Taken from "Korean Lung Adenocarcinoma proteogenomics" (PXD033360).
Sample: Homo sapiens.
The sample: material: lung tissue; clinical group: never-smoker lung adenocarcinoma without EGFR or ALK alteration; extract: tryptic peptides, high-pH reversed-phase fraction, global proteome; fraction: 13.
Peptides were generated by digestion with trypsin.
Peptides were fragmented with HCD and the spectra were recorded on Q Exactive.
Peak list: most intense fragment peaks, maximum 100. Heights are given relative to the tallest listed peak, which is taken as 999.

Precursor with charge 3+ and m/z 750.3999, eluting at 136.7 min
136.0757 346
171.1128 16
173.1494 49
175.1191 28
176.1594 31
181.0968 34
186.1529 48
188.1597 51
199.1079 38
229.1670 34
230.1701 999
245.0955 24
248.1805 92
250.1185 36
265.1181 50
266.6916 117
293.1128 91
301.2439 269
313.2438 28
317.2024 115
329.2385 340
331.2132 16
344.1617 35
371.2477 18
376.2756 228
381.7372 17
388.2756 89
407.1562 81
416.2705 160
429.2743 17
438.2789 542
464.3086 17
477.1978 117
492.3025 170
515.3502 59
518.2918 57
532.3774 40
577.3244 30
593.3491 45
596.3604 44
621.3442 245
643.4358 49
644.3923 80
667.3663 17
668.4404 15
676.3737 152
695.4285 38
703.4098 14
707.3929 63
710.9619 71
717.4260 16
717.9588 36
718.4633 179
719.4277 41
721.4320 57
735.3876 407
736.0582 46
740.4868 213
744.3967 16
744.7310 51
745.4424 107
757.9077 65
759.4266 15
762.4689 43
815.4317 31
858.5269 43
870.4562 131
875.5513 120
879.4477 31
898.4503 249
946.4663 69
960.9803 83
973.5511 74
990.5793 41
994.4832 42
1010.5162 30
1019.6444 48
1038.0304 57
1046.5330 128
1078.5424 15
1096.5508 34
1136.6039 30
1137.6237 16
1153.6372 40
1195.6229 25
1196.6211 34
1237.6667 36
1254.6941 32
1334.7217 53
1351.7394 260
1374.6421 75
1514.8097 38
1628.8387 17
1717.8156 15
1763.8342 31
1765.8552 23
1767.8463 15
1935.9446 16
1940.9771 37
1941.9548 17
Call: (+229.16)-VYENYPTYDLTERK(+229.16)
Match probability: 99%
PTMs: a TMT 6/10/11-plex tag on the N-terminus and a TMT 6/10/11-plex tag on K14 | Theoretical neutral mass: 2248.1781 Da | Mass error: -0.1 ppm | Intensity explained: 73% | Bond coverage: 13 of 13 | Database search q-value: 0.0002 | Protein: Protein DEK (DEK, P35659) | Protein positions: 350-363 | Species: Homo sapiens | Neutral mass: 2248.178 Da
Assignments: 376.2756 (y1+) | 532.3774 (y2+) | 266.6916 (y2++) | 331.2132 (y3++) | 762.4689 (y4+) | 381.7372 (y4++) | 875.5513 (y5+) | 438.2789 (y5++) | 990.5793 (y6+) | 1153.6372 (y7+) | 577.3244 (y7++) | 1254.6941 (y8+) | 1351.7394 (y9+) | 676.3737 (y9++) | 1514.8097 (y10+) | 757.9077 (y10++) | 1628.8387 (y11+) | 879.4477 (y12++) | 960.9803 (y13++) | 329.2385 (b1+) | 492.3025 (b2+) | 621.3442 (b3+) | 735.3876 (b4+) | 898.4503 (b5+) | 1096.5508 (b7+) | 1374.6421 (b9+) | 1717.8156 (b12+) | 515.3502 (y2-NH3+) | 644.3923 (y3-NH3+) | 745.4424 (y4-NH3+) | 858.5269 (y5-NH3+) | 429.2743 (y5-H2O++) | 973.5511 (y6-NH3+) | 1237.6667 (y8-NH3+) | 1334.7217 (y9-NH3+) | 667.3663 (y9-H2O++) | 1078.5424 (b7-H2O+) | 301.2439 (a1+) | 464.3086 (a2+) | 593.3491 (a3+) | 707.3929 (a4+) | 870.4562 (a5+) | 744.3967 (prec-H2O+++) | 744.7310 (prec-NH3+++) | 171.1128 (int PT-CO) | 181.0968 (int PT-H2O) | 199.1079 (int PT) | 265.1181 (int TY) | 293.1128 (int YE) | 407.1562 (int YEN) | 477.1978 (int PTYD) | 136.0757 (Y immonium) | 230.1701 (whole tag)